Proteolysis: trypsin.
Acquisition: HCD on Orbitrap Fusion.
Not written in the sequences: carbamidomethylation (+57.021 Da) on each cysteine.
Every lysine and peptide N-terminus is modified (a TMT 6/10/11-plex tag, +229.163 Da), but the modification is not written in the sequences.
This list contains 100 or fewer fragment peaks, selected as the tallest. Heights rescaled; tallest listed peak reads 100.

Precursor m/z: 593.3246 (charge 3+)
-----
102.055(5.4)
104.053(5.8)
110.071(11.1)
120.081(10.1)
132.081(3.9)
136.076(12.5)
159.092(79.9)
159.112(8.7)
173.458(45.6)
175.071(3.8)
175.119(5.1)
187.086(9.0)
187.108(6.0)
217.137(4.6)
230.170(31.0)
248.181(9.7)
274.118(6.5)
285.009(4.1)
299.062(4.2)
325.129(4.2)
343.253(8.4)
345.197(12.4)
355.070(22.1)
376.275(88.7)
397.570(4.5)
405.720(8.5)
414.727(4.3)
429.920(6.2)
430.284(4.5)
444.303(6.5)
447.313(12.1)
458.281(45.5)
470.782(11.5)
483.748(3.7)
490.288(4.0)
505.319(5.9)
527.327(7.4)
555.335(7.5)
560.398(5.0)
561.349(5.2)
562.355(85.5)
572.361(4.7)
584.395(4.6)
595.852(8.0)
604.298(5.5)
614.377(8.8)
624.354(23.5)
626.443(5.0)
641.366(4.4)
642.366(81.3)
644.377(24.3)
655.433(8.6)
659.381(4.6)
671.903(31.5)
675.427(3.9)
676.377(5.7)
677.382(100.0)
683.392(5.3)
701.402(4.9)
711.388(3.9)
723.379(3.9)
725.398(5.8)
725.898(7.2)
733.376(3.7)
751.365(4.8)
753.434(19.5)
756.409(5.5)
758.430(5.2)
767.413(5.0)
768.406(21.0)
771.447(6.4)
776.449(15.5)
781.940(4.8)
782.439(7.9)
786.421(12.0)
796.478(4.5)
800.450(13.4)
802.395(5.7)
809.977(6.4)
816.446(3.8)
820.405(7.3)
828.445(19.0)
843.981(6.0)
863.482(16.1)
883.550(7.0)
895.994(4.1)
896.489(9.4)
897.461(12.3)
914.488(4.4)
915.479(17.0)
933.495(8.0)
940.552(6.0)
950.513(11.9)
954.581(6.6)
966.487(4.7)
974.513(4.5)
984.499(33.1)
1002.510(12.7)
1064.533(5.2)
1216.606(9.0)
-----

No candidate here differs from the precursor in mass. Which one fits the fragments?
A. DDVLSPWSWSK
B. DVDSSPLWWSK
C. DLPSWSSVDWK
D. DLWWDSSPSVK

Answer: C
Matched b and y ions: 2 for A, 2 for B, 14 for C and 4 for D.

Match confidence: 0.99
Annotated peaks: 376.275 (y1); 562.355 (y2); 677.382 (y3); 776.449 (y4); 863.482 (y5); 950.513 (y6); 345.197 (b1); 458.281 (b2); 555.335 (b3); 642.366 (b4); 828.445 (b5); 915.479 (b6); 1002.510 (b7); 1216.606 (b9); 933.495 (y6-NH3); 624.354 (b4-H2O); 897.461 (b6-H2O); 984.499 (b7-H2O); 430.284 (a2); 800.450 (a5); 974.513 (a7); 159.112 (int(SV-CO)); 175.071 (int(SS)); 187.108 (int(SV)); 274.118 (int(SW)); 159.092 (imm W); 230.170 (intact tag)